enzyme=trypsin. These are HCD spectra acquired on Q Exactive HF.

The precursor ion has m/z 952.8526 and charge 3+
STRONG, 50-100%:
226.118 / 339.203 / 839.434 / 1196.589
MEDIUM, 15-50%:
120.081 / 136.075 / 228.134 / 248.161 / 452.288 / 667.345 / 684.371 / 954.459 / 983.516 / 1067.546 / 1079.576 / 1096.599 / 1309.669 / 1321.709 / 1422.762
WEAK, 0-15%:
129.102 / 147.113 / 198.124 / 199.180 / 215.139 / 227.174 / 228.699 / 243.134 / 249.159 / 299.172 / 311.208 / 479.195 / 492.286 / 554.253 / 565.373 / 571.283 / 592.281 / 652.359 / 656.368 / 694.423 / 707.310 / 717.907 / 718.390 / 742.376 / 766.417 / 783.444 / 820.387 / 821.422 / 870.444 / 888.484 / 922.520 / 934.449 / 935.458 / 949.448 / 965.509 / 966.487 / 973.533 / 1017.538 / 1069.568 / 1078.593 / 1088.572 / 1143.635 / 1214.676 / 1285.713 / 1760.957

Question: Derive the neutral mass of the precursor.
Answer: 2855.536 Da, the result of (m/z minus 1.00728) times 3.

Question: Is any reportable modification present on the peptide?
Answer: No modification to report.

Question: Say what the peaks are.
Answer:
y1 +K	147.113
y2 +T	248.161
y4 +MI	492.286
y6 +SY	742.376
y7 +P	839.434
y8 +D	954.459
y9 +L	1067.546
y10 +E	1196.589
y11 +I	1309.669
y12 +L	1422.762
y15 +PQI	1760.957
y20++	1143.635
b2 +IN	228.134
b3 +A	299.172
b6 +TGN	571.283
b7 +I	684.371
b8 +V	783.444
b10 +AE	983.516
b11 +I	1096.599
b13 +PQ	1321.709
y1-H2O	129.102
y7-H2O	821.422
b6-NH3	554.253
b7-NH3	667.345
b8-NH3	766.417
b10-H2O	965.509
b10-NH3	966.487
b11-H2O	1078.593
b11-NH3	1079.576
internal PQ-CO	198.124
internal IL-CO	199.180
internal IT	215.139
internal PQ	226.118
internal IL	227.174
internal EI	243.134
internal IPQ	339.203
internal IPQI	452.288
internal PSYM	479.195
internal PQILI	565.373
internal PSYMI	592.281
immonium Y	136.075

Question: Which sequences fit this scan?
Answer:
1) INATGNIVAEIPQILIELDPSYMITK, 0.99

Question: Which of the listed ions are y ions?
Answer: y1, y2, y4, y6, y7, y8, y9, y10, y11, y12, y15 and y20.

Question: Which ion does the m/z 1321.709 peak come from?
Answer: The peak at m/z 1321.709 is b13: the first 13 residues (INATGNIVAEIPQ), charge 1+.

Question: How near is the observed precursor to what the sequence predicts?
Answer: Calculation gives m/z 952.8524, hence an error of +0.2 ppm.

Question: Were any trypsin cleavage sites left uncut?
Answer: No missed sites.